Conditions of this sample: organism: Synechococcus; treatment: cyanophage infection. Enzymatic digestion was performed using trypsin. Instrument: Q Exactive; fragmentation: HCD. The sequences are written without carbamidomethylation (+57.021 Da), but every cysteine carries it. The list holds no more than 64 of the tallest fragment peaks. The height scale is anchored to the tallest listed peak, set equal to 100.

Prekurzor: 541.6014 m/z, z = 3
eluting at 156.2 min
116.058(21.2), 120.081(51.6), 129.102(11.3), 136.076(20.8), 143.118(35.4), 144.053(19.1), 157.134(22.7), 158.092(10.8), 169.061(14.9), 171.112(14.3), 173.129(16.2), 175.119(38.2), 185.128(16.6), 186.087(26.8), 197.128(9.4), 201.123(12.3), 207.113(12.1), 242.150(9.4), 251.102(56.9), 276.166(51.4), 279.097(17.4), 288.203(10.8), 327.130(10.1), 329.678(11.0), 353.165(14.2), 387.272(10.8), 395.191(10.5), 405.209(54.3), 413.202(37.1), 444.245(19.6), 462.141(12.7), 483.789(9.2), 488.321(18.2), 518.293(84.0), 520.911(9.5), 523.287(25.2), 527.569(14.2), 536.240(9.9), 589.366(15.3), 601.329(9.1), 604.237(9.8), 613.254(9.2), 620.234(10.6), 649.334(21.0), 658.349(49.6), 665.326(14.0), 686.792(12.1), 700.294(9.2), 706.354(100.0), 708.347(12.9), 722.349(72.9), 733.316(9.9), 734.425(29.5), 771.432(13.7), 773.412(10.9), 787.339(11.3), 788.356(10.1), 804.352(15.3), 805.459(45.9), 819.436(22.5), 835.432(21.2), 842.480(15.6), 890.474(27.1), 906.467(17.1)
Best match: ANETM[Oxidation]GIALGMIETR (prob. 0.90); ANETMGIALGM[Oxidation]IETR (prob. 0.10)
Positional isomers that this scan does not fully resolve.
PTMs: oxidation on M5; Calculated monoisotopic mass: 1621.7804 Da; Error: +1.2 ppm; Explained intensity: 34%; Cleavages seen: 10 of 14; Measured neutral mass: 1621.782 Da
Labelled peaks, taking the likeliest candidate: 158.092 is a(2), 169.061 is b(2)-NH3, 175.119 is y(1), 186.087 is b(2), 242.150 is internal-GIA, 276.166 is y(2), 405.209 is y(3), 518.293 is y(4), 620.234 is b(6), 649.334 is y(5), 706.354 is y(6), 733.316 is b(7), 804.352 is b(8), 819.436 is y(7), 890.474 is y(8)